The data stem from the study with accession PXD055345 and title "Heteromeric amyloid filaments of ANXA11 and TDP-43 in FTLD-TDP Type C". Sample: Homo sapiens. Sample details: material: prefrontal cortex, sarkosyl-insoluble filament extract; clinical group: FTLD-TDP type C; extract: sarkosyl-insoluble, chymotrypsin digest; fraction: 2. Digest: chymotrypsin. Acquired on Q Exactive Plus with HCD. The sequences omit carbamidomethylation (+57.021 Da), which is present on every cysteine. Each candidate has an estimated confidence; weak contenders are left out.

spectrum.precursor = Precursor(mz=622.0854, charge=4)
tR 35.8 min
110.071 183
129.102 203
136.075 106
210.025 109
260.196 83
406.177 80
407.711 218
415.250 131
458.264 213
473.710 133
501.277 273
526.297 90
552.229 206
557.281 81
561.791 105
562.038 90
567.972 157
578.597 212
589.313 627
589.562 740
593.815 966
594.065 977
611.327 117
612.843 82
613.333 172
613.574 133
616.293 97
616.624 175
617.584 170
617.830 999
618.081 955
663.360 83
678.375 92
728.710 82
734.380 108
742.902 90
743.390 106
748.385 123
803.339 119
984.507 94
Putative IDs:
1. KRQLEEAEEEATRANASRRKL, 90%
Chemical formula: C101H177N37O36; Precursor mass error: -1.3 ppm; Share of listed intensity explained: 35%; Bonds covered: 6 of 20; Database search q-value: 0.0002; Species: Homo sapiens; Order taken from the database: K1-R2, Q3-E6, A7-E8, A11-R19, K20-L21
Peaks accounted for: 617.830: precursor-17^4, 618.081: precursor-17^4 iso1, 501.277: y13^3, 458.264: y12^3, 617.584: precursor-18^4, 567.972: y15^3, 415.250: y11^3, 734.380: y19^3, 984.507: b8, 678.375: y12-17^2, 742.902: y13-17^2, 260.196: y2, 557.281: b9^2